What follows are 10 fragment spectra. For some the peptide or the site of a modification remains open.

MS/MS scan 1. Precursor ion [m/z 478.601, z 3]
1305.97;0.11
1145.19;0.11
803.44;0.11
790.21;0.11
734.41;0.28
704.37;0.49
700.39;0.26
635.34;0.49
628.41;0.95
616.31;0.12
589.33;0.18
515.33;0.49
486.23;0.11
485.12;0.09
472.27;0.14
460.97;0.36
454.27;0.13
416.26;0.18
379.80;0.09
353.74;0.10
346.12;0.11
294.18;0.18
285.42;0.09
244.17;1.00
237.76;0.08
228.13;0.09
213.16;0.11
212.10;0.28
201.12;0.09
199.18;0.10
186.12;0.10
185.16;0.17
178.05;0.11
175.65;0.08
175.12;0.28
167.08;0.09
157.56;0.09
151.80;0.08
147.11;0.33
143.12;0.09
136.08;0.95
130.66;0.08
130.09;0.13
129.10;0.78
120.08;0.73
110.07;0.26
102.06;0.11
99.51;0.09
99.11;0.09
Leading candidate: IKTDEIVYS(fo)IPK [40%]
Labelled peaks:
m/z 102.06: imm E
m/z 129.10: y1-H2O
m/z 130.09: y1-NH3
m/z 136.08: imm Y
m/z 147.11: y1
m/z 244.17: y2
m/z 454.27: y4-H2O
m/z 472.27: y4
m/z 635.34: y5
m/z 700.39: b6
m/z 734.41: y6

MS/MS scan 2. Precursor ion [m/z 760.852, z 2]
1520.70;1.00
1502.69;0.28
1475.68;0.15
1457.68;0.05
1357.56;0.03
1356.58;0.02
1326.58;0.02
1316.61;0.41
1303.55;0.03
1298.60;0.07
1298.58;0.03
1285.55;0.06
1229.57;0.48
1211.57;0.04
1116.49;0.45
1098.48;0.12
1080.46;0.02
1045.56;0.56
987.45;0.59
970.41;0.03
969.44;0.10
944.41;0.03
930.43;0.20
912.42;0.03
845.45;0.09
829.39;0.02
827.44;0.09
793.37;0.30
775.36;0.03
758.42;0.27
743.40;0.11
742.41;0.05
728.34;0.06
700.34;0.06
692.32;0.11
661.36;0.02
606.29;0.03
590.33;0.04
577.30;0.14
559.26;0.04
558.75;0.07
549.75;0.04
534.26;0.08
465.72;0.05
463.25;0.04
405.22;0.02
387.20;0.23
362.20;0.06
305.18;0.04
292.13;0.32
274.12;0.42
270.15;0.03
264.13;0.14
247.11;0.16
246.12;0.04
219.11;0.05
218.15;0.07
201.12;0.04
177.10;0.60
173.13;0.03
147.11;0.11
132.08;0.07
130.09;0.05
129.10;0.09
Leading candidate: (cam)-FSIEGHTDNTGSAK [85%]
Elemental formula: C63H97N19O25
Labelled peaks:
m/z 129.10: y1-H2O
m/z 130.09: y1-NH3
m/z 147.11: y1
m/z 177.10: a1
m/z 201.12: y2-NH3
m/z 218.15: y2
m/z 264.13: a2
m/z 274.12: b2-H2O
m/z 292.13: b2
m/z 305.18: y3
m/z 362.20: y4
m/z 387.20: b3-H2O
m/z 405.22: b3
m/z 463.25: y5
m/z 465.72: y9++
m/z 534.26: b4
m/z 549.75: y11-H2O++
m/z 558.75: y11++
m/z 577.30: y6
m/z 606.29: y12-H2O++
m/z 692.32: y7
m/z 700.34: a6
m/z 728.34: b6
m/z 775.36: y8-H2O
m/z 793.37: y8
m/z 829.39: b7
m/z 912.42: y9-H2O
m/z 930.43: y9
m/z 944.41: b8
m/z 969.44: y10-H2O
m/z 987.45: y10
m/z 1098.48: y11-H2O
m/z 1116.49: y11
m/z 1211.57: y12-H2O
m/z 1229.57: y12
m/z 1285.55: b12-H2O
m/z 1298.60: y13-H2O
m/z 1303.55: b12
m/z 1316.61: y13
m/z 1356.58: b13-H2O
m/z 1357.56: b13-NH3
m/z 1520.70: precursor

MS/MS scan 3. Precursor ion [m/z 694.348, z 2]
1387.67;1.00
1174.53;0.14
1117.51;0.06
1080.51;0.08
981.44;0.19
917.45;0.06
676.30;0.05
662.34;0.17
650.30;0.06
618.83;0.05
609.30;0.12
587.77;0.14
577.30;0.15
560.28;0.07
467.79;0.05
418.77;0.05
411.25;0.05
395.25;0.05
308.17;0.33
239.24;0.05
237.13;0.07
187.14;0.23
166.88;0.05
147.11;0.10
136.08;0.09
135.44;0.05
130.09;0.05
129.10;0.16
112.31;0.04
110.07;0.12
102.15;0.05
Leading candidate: VAHVD(cam)VSEIM(ox)SK [20%]; VAHVDVSE(cam)IM(ox)SK [20%]
Localization is not certain.
Labelled peaks for the first candidate:
m/z 110.07: imm H
m/z 129.10: y1-H2O
m/z 130.09: y1-NH3
m/z 147.11: y1
m/z 308.17: b3
m/z 577.30: y10-CH4SO++
m/z 609.30: y10++
m/z 917.45: y8-CH4SO
m/z 981.44: y8
m/z 1080.51: y9

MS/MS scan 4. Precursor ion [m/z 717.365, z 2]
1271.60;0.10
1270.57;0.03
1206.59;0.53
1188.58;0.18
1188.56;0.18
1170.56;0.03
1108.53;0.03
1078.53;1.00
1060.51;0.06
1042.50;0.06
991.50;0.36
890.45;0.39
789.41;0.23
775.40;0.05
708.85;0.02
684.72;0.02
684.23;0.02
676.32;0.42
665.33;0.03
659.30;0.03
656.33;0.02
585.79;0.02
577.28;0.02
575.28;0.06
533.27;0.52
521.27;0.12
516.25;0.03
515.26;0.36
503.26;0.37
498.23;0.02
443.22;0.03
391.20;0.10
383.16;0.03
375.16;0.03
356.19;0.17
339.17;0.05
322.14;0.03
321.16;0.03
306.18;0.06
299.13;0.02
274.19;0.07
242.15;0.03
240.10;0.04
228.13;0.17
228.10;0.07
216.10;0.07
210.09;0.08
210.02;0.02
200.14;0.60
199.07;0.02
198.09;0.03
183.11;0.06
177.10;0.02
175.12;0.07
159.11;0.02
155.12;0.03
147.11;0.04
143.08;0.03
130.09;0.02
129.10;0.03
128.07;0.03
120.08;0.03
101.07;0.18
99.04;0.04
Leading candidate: NLQSTTITD(cam)EVR [40%]; NLQSTTITDE(cam)VR [35%]
Localization is not certain.
Labelled peaks for the first candidate:
m/z 101.07: imm Q
m/z 175.12: y1
m/z 198.09: int(QS-H2O)
m/z 200.14: a2
m/z 216.10: int(QS)
m/z 228.13: b2
m/z 242.15: int(LQ)
m/z 274.19: y2
m/z 339.17: b3-NH3
m/z 356.19: b3
m/z 443.22: b4
m/z 575.28: y4
m/z 659.30: y5-NH3
m/z 676.32: y5
m/z 708.85: precursor-NH3++
m/z 789.41: y6
m/z 890.45: y7
m/z 991.50: y8
m/z 1078.53: y9
m/z 1188.58: y10-H2O
m/z 1206.59: y10

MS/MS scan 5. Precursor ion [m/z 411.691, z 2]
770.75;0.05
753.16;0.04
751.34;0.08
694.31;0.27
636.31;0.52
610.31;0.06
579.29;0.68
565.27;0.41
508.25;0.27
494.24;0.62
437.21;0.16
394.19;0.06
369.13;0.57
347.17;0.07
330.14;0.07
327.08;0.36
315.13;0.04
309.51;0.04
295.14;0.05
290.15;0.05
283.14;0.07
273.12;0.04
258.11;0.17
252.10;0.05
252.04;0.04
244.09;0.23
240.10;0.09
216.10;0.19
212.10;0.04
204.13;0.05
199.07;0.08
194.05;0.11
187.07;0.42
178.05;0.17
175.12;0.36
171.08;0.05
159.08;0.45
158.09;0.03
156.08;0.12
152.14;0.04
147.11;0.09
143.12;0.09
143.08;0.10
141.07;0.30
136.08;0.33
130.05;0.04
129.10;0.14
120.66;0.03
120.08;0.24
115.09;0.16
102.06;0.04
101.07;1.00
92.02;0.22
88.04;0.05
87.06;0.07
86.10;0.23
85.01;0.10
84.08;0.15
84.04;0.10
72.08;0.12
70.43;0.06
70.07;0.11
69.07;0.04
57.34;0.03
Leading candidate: ADAAFD(cam)R [75%]
Labelled peaks:
m/z 88.04: imm D
m/z 120.08: imm F
m/z 158.09: y1-NH3
m/z 159.08: a2
m/z 175.12: y1
m/z 187.07: b2
m/z 240.10: b3-H2O
m/z 258.11: b3
m/z 283.14: y4++
m/z 290.15: int(AAF)
m/z 330.14: y2-NH3
m/z 347.17: y2
m/z 494.24: y3
m/z 565.27: y4
m/z 636.31: y5
m/z 751.34: y6

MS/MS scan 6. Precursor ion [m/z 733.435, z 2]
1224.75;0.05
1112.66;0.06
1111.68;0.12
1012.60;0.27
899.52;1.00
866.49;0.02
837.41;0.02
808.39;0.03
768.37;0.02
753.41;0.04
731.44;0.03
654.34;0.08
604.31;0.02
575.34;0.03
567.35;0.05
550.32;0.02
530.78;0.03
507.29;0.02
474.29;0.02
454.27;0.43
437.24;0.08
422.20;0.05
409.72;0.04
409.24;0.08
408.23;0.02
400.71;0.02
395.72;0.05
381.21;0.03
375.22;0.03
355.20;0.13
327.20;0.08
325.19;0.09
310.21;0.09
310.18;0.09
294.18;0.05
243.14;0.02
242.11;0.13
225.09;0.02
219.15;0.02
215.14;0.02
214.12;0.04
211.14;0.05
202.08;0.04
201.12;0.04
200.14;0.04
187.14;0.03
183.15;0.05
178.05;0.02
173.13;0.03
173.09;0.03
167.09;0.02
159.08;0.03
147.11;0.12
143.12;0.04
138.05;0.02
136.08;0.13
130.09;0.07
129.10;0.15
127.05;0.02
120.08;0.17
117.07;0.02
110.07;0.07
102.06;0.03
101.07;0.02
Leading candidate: (cam)-SPIVIPAGVTVEVK [65%]
Labelled peaks:
m/z 102.06: imm E
m/z 117.07: a1
m/z 129.10: y1-H2O
m/z 130.09: y1-NH3
m/z 147.11: y1
m/z 173.13: int(VT-CO)
m/z 183.15: int(PI-CO)
m/z 201.12: int(VT)
m/z 211.14: int(PI)
m/z 214.12: a2
m/z 242.11: b2
m/z 310.21: int(PIV)
m/z 325.19: int(PAGV)
m/z 327.20: a3
m/z 355.20: b3
m/z 375.22: y3
m/z 454.27: b4
m/z 474.29: y4
m/z 567.35: b5
m/z 575.34: y5
m/z 731.44: y7
m/z 899.52: y9
m/z 1012.60: y10
m/z 1111.68: y11
m/z 1224.75: y12

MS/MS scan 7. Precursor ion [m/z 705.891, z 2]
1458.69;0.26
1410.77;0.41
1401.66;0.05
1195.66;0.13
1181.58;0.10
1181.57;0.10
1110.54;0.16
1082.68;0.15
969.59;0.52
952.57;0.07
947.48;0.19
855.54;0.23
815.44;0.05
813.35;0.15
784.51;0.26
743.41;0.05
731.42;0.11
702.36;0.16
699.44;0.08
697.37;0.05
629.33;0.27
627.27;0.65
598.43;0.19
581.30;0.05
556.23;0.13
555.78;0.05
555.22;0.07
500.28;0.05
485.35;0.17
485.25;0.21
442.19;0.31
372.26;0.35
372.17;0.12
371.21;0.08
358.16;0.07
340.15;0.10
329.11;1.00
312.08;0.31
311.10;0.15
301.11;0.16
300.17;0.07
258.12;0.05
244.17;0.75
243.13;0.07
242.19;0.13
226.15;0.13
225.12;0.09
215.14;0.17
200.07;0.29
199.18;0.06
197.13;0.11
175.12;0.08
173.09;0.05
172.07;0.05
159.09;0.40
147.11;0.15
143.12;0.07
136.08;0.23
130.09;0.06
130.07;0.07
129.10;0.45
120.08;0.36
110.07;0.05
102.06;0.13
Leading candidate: (fo)-GNELNAWILKPK [90%]
Elemental formula: C65H103N17O18
Labelled peaks:
m/z 102.06: imm E
m/z 129.10: y1-H2O
m/z 130.09: y1-NH3
m/z 147.11: y1
m/z 159.09: imm W
m/z 172.07: a2
m/z 200.07: b2
m/z 215.14: int(EL-CO)
m/z 225.12: int(EL-H2O)
m/z 226.15: y2-H2O
m/z 242.19: int(LK)
m/z 243.13: int(EL)
m/z 244.17: y2
m/z 258.12: int(AW)
m/z 300.17: int(WI)
m/z 301.11: a3
m/z 311.10: b3-H2O
m/z 312.08: b3-NH3
m/z 329.11: b3
m/z 371.21: int(AWI)
m/z 372.17: int(NAW)
m/z 372.26: y3
m/z 442.19: b4
m/z 485.25: int(LNAW)
m/z 485.35: y4
m/z 556.23: b5
m/z 598.43: y5
m/z 627.27: b6
m/z 697.37: precursor-NH3++
m/z 784.51: y6
m/z 813.35: b7
m/z 855.54: y7
m/z 952.57: y8-NH3
m/z 969.59: y8
m/z 1410.77: precursor

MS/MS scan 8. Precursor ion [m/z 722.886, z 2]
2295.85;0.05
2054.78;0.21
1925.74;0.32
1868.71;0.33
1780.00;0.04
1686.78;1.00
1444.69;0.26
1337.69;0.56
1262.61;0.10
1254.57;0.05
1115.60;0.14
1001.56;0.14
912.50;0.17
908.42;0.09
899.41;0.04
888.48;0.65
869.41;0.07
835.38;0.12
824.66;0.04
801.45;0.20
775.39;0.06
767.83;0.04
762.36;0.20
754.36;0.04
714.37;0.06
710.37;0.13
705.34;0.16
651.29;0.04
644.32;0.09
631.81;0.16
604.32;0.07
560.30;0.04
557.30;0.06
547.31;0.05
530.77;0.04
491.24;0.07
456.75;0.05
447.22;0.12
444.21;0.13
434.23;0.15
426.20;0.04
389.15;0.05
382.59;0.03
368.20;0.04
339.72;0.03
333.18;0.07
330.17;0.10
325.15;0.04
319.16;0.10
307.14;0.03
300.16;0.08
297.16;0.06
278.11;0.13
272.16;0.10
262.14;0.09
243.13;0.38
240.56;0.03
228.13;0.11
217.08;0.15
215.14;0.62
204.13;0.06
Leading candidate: TDLNLSGALIQD(cam)K [65%]; TDLNLSGALIQDK(cam) [10%]
Localization is not certain.
Labelled peaks for the first candidate:
m/z 217.08: b2
m/z 319.16: y2
m/z 330.17: b3
m/z 426.20: b4-H2O
m/z 444.21: b4
m/z 447.22: y3
m/z 557.30: b5
m/z 560.30: y4
m/z 644.32: b6
m/z 714.37: precursor-NH3++
m/z 801.45: y7
m/z 888.48: y8
m/z 1001.56: y9
m/z 1115.60: y10

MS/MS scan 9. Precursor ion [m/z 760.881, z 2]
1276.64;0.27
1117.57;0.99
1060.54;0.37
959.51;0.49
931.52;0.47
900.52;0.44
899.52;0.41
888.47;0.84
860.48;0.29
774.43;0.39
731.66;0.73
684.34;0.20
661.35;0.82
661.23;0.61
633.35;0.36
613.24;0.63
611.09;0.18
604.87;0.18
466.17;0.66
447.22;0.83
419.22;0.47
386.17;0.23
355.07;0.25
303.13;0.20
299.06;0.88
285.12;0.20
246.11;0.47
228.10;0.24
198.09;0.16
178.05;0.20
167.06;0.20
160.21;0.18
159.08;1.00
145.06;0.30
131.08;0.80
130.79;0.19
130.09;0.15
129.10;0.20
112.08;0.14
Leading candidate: SASGTGTANLTIANS(fo)K [50%]; SASGTGTANLT(fo)IANSK [30%]
Localization is not certain.
Labelled peaks for the first candidate:
m/z 129.10: y1-H2O
m/z 130.09: y1-NH3
m/z 131.08: a2
m/z 145.06: int(SG)
m/z 159.08: b2
m/z 228.10: b3-H2O
m/z 246.11: b3
m/z 285.12: b4-H2O
m/z 303.13: b4
m/z 386.17: b5-H2O
m/z 447.22: y4
m/z 661.35: y6
m/z 774.43: y7
m/z 888.47: y8
m/z 959.51: y9
m/z 1060.54: y10
m/z 1117.57: y11

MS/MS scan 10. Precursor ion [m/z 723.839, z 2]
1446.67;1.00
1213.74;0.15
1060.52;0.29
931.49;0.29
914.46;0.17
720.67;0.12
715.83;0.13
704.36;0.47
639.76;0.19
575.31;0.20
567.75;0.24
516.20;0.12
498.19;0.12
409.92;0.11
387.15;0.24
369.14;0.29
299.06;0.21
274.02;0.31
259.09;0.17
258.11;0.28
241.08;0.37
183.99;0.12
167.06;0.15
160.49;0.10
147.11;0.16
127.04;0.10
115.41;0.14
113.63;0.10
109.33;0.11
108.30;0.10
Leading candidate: (fo)-ETQEQVENEGKK [85%]
Elemental formula: C58H95N17O26
Labelled peaks:
m/z 147.11: y1
m/z 241.08: b2-H2O
m/z 258.11: int(QE)
m/z 259.09: b2
m/z 369.14: b3-H2O
m/z 387.15: b3
m/z 498.19: b4-H2O
m/z 516.20: b4
m/z 575.31: y5
m/z 704.36: y6
m/z 914.46: y8-NH3
m/z 931.49: y8
m/z 1060.52: y9
m/z 1446.67: precursor

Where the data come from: Taxon: Flavobacterium johnsoniae. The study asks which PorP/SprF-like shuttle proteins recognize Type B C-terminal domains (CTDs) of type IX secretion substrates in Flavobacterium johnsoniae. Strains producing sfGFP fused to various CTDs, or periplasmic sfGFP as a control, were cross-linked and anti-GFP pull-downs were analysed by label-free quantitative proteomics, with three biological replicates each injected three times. The protein sample was treated with trypsin for digestion. Instrument: Q Exactive Plus. These are deconvoluted peaks, so an ion of higher charge, the precursor included, can appear at its 1+ m/z.